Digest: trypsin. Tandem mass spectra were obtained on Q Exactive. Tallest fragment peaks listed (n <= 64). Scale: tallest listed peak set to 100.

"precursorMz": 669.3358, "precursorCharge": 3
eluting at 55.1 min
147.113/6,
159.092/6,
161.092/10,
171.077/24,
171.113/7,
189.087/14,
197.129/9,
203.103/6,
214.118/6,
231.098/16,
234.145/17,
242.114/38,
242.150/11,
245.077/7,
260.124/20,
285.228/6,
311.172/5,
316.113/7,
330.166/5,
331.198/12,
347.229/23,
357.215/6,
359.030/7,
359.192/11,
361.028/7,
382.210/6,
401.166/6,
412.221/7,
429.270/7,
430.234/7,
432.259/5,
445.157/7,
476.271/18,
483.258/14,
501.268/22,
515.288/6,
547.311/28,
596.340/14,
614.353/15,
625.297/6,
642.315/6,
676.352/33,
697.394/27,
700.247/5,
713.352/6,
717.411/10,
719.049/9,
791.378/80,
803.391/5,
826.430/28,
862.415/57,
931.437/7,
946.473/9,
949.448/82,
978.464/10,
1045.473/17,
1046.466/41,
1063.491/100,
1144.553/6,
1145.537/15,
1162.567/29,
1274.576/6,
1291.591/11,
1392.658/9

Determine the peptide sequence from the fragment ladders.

Neutral mass 2004.986 Da (precursor m/z 669.3358, 3+).

y fragments, read from the C-terminus, starting with one water and one proton (19.018):
y1 147.113: +128.095 = K
y2 234.145: +87.032 = S
y3 347.229: +113.084 = L/I
y4 476.271: +129.042 = E
y5 547.311: +71.040 = A
y6 676.352: +129.041 = E
y7 791.378: +115.026 = D
y8 862.415: +71.037 = A
y9 949.448: +87.033 = S
y10 1063.491: +114.043 = N
y11 1162.567: +99.076 = V
y13 1392.658: +230.091 = a mass that would fit E + T, or M + V
Step from the last y ion to MH+: 613.33 = a stretch of undetermined residues

b series read N-terminus first; origin at a proton (1.007):
b2 189.087: +188.080 = a mass that would fit G + M, or S + T
b3 260.124: +71.037 = A
b4 359.192: +99.068 = V
b5 430.234: +71.042 = A
b6 501.268: +71.034 = A
b7 614.353: +113.085 = L/I

The steps fix [188.080 Da]AVAAL[230.091 Da]VNSADEAELSK, where a mass stands for residues that they leave open. Any L could be I.

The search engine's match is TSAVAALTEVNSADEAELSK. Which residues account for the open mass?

Gap 188.080 -> TS (188.080)
Gap 230.091 -> TE (230.090)
The peptide's calculated mass is 2004.985 Da.

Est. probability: 99%
Peak assignments:
mz,ion
147.113,y1+
161.092,a2+
171.077,b2-H2O+
171.113,AV internal
189.087,b2+
203.103,TE-CO internal
214.118,VN internal
231.098,TE internal
234.145,y2+
242.114,b3-H2O+
242.150,AVA internal
245.077,DE internal
260.124,b3+
316.113,ADE internal
330.166,y6-NH3++
331.198,a4+
347.229,y3+
357.215,AALT internal
359.192,b4+
412.221,b5-H2O+
430.234,b5+
445.157,DEAE internal
476.271,y4+
483.258,b6-H2O+
501.268,b6+
547.311,y5+
596.340,b7-H2O+
614.353,b7+
676.352,y6+
697.394,b8-H2O+
791.378,y7+
826.430,b9-H2O+
862.415,y8+
931.437,y9-H2O+
949.448,y9+
1045.473,y10-H2O+
1046.466,y10-NH3+
1063.491,y10+
1144.553,y11-H2O+
1145.537,y11-NH3+
1162.567,y11+
1274.576,y12-NH3+
1392.658,y13+